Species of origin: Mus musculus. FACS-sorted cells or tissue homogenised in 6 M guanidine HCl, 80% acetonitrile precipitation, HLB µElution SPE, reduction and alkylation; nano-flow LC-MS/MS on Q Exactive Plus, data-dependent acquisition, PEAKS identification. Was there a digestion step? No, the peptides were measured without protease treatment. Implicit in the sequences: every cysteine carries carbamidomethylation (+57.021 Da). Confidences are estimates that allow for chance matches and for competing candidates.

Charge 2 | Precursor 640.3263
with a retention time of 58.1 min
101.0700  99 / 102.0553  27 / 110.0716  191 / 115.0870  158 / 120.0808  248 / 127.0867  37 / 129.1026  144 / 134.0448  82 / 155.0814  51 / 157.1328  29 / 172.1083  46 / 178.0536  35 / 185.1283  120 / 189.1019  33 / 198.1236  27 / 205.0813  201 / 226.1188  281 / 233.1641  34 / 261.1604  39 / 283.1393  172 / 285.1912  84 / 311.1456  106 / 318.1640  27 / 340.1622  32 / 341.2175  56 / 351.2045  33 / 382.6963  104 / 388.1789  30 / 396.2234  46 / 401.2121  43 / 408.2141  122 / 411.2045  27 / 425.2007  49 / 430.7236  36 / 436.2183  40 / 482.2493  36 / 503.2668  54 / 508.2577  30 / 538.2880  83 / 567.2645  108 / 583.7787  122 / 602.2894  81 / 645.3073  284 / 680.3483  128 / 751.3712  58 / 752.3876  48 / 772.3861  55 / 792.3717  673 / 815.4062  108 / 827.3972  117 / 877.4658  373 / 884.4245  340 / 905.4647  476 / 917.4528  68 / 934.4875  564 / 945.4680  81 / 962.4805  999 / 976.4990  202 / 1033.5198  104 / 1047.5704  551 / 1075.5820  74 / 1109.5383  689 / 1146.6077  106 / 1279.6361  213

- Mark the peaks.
  134.04	y1
205.08	y2
318.16	y3
602.29	y5
827.40	y7
884.42	y8
1109.54	y10
583.78	y11(2+)
396.22	b4
815.41	b8
408.21	b8(2+)
962.48	b9
1075.58	b10
538.29	b10(2+)
1146.61	b11
436.22	b5-17
945.47	b9-17
934.49	a9
1047.57	a10
1279.64	parent
283.14	int. GPQ
340.16	int. GPQG
645.31	int. PQGPQH
101.07	imm Q
110.07	imm H
120.08	imm F

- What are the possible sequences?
  LGPQGPQHFIAD (confidence 99%)